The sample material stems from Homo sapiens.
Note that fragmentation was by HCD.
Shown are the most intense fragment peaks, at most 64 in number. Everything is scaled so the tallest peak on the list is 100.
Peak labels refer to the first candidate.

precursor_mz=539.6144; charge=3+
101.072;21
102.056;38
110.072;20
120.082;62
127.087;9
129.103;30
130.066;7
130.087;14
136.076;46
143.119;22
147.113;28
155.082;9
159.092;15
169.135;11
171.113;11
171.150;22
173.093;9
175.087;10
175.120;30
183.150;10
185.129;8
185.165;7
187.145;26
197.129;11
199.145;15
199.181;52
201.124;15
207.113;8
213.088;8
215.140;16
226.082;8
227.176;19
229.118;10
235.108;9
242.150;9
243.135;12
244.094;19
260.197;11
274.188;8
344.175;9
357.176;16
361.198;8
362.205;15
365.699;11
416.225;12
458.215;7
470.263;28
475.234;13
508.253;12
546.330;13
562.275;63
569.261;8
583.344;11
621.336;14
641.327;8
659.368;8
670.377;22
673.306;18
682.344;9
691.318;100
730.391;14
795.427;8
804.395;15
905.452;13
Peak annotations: Q immonium at 101.072, E immonium at 102.056, W immonium at 159.092, y1 at 175.120, a2 at 199.181, b2 at 227.176, y2-NH3 at 344.175, internal IQD at 357.176, y2 at 361.198, y3-NH3 at 458.215, b4 at 470.263, y4 at 562.275, b5 at 583.344, y5-H2O at 673.306, y5 at 691.318, b7-H2O at 795.427, y6 at 804.395, y7 at 905.452
ID: IIQDIETIESNWR
Estimated probability: 99%
Modifications: none | Intensity explained: 41% | Order not fixed by the main ion series: Q3-D4, S10-N11